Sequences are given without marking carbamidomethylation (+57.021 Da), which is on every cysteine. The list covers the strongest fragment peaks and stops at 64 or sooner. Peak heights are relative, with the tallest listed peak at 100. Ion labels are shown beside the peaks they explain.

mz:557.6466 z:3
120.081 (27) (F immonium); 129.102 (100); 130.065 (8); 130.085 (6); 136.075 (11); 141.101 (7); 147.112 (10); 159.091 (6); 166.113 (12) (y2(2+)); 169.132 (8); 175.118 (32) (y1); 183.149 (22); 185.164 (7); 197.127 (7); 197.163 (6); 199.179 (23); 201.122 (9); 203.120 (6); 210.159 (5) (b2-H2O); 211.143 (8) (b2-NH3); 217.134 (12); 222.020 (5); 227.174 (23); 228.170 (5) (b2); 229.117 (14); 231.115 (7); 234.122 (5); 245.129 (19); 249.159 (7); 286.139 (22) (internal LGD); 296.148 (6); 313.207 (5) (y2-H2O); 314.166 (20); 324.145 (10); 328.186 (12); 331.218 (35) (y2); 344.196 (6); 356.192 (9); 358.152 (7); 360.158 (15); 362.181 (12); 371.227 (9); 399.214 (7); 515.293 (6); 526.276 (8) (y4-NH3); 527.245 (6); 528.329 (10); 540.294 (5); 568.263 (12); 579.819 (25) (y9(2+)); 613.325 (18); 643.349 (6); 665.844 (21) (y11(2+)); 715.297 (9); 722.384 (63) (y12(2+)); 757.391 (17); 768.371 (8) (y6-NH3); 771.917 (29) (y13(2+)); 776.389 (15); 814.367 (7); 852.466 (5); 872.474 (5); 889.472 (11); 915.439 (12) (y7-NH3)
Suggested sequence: KVLGDLIFNQPDRR
Estimated confidence: good
Next best: -
PTMs: none; Precursor mass error: -5.0 ppm; Share of listed intensity explained: 36%; Bonds covered: 6 of 13; From protein: Dephospho-CoA kinase domain-containing protein (Dcakd, Q8BHC4); Species: Mus musculus; Precursor neutral mass: 1669.918 Da; Order not shown by the fragments: G4-D5, L6-D12

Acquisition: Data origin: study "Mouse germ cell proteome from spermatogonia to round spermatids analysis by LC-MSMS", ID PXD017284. Organism(s): Mus musculus. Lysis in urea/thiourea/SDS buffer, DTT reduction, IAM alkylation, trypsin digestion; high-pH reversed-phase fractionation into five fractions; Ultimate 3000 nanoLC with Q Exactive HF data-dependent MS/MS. Sample conditions: material: male germ cells; fraction: fraction 5. The digesting enzyme was trypsin. Fragmentation by HCD; spectra measured on Q Exactive HF.